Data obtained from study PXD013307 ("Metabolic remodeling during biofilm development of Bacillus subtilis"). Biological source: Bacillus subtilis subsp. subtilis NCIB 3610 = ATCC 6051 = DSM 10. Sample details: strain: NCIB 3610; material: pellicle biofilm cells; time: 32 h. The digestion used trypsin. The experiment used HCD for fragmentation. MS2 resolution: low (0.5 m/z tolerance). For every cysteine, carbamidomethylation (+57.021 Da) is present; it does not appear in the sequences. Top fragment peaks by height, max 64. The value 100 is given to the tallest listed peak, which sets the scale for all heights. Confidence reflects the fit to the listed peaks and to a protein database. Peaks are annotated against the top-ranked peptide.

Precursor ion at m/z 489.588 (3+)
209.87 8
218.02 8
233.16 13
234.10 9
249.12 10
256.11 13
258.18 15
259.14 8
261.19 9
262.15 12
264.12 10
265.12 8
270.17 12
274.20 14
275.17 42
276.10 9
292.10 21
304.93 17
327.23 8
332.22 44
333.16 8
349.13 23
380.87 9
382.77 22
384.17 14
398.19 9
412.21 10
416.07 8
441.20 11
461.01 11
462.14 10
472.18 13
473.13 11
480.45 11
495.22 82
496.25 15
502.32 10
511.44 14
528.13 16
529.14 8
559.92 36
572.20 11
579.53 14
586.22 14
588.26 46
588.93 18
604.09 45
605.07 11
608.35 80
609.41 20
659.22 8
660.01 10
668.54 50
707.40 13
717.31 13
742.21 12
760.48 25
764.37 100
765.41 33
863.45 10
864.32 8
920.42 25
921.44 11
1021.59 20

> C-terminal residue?
K = lysine.

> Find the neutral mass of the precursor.
With 1.00728 as the proton mass, (m/z − 1.00728) × 3 = 1465.742 Da.

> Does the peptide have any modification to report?
The answer is no.

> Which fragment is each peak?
{"y2 +KK": 275.17, "y3 +G": 332.22, "y4 +Y": 495.22, "y5 +L": 608.35, "y6 +V": 707.40, "y7 +G": 764.37, "y7^2+": 382.77, "y8 +V": 863.45, "y9^2+ +G": 461.01, "y10 +T": 1021.59, "y10^2+": 511.44, "y11^2+ +P": 559.92, "y12^2+ +G": 588.26, "y13^2+ +C": 668.54, "b2 +MC": 292.10, "b3 +G": 349.13, "b6 +PTG": 604.09, "b8^2+ +VG": 380.87, "y2-NH3": 258.18, "y13-H2O^2+": 659.22, "b6-H2O": 586.22, "a2": 264.12, "y4 iso1": 496.25, "b6 iso1": 605.07, "y5 iso1": 609.41, "y7 iso1": 765.41}

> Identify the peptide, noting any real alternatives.
MCGPTGVGVLYGKK
Certainty: 99%

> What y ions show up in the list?
y2, y3, y4, y5, y6, y7, y8, y9, y10, y11, y12 and y13.